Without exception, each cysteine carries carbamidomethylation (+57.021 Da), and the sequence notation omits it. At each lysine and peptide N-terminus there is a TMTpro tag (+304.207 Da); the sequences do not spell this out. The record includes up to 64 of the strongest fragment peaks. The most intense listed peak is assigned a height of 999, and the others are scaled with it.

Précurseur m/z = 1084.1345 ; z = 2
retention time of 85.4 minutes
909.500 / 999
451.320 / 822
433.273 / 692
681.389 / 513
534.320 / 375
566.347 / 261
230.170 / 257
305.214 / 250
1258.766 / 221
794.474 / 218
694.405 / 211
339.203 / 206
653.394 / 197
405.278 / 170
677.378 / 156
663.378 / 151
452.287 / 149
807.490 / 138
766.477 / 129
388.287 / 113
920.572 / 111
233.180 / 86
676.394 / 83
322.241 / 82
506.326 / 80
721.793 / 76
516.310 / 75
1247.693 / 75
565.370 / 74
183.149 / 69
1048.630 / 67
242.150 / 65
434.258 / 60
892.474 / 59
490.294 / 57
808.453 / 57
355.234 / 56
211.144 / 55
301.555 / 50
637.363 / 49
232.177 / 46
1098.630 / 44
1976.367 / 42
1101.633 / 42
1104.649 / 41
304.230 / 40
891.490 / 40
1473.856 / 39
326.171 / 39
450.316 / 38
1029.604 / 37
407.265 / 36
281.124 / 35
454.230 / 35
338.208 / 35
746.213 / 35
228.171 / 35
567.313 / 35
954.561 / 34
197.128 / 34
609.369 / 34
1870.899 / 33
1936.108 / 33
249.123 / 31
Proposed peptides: {"QTFIDPLQLLQDK": 0.99}
Chemical formula: C87[13C]14H165N19[15N]4O28 | Calculated mass: 2166.2546 Da | Error: -0.0 ppm | Explained intensity: 82% | Cleavages seen: 11 of 12 | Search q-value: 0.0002 | Species: Rattus norvegicus | Precursor neutral mass: 2166.254 Da
Peak annotations: 183.149 int(PL-28), 211.144 int(PL), 242.150 int(LQ), 249.123 int(TF), 305.214 cleaved tag, 326.171 int(IDP), 339.203 int(PLQ), 355.234 int(LQL), 405.278 a1, 433.273 b1, 451.320 y1, 452.287 int(PLQL), 454.230 int(DPLQ), 506.326 a2, 516.310 b2-18, 534.320 b2, 565.370 int(PLQLL), 566.347 y2, 653.394 a3, 663.378 b3-18, 676.394 y3-18, 677.378 y3-17, 681.389 b3, 694.405 y3, 766.477 a4, 794.474 b4, 807.490 y4, 891.490 b5-18, 892.474 b5-17, 909.500 b5, 920.572 y5, 1048.630 y6, 1101.633 b7-18, 1247.693 b8, 1258.766 y8, 1473.856 b10

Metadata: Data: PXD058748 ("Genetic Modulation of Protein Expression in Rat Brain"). The origin of the sample is Rattus norvegicus. The sample: material: whole brain. Protein cleavage by trypsin. The peptide ions were fragmented by HCD; the mass spectrometer was Orbitrap Fusion.